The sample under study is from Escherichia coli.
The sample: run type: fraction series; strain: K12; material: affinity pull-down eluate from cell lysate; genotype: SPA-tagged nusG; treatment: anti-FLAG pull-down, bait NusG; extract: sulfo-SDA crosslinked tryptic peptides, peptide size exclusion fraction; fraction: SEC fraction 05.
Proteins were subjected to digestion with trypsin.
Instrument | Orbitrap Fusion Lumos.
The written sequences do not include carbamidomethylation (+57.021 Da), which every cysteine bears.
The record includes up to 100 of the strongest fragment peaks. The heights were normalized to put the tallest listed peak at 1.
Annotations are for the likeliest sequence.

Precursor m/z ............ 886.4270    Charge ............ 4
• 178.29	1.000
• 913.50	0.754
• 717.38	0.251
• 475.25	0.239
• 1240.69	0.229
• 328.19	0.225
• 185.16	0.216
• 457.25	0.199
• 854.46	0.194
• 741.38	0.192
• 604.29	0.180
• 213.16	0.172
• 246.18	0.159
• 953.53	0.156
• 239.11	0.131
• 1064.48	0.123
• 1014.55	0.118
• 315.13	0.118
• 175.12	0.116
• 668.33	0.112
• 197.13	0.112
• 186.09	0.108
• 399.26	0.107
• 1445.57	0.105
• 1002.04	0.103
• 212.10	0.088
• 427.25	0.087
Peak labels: 246.18 = y2 +VK, 475.25 = y5 +GGD, 604.29 = y6 +E, 717.38 = y7 +I, 913.50 = y9 +PV, 457.25 = y9++, 1014.55 = y10 +T, 213.16 = b2 +LV, 328.19 = b3 +D, 427.25 = b4 +V, 741.38 = b7 +AQD, 854.46 = b8 +L, 953.53 = b9 +V, 1064.48 = y20-H2O++, 185.16 = a2, 399.26 = a4, 197.13 = internal PV, 315.13 = internal AQD
Assignment: LVDVAQDLVVTEDDCGTHEGIMMTPVIEGGDVK (90%)
Modified residues: only the fixed ones | Theoretical neutral mass: 3541.6626 Da | Share of listed intensity explained: 64% | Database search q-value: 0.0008 | Protein match: DNA-directed RNA polymerase subunit beta' (rpoC, P0A8T8) | Protein positions: 800-832 | Species: Escherichia coli | Observed mass: 3541.679 Da | Residues whose order the peaks leave open: L1-V2, A5-D7, V10-M23, P25-V26, G29-D31, V32-K33